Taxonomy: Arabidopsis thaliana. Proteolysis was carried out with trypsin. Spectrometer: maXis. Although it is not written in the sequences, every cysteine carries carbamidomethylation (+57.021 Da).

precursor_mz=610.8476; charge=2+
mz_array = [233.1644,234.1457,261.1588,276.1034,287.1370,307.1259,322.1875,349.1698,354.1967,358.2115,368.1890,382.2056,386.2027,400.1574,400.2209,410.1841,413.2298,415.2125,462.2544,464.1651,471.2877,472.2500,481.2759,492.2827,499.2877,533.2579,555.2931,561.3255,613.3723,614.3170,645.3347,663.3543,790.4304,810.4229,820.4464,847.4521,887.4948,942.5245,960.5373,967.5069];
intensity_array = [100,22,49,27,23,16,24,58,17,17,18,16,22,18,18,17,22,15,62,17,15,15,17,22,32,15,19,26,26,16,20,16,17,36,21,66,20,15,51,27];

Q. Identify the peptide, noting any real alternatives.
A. FILGGTAVLN[+0.9840]SK
Probability correct: 0.98
Other possibilities: none

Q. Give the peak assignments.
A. 233.1644 is a2, 847.4521 is y9, 462.2544 is y4, 349.1698 is y3, 960.5373 is y10, 261.1588 is b2, 561.3255 is y5, 287.1370 is int. GGTA, 234.1457 is y2, 790.4304 is y8, 472.2500 is y10-17(2+), 942.5245 is y10-18

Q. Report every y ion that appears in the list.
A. y2, y3, y4, y5, y8, y9 and y10.

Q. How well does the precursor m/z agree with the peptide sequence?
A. Error in ppm: -0.5 (calculated m/z 610.8479).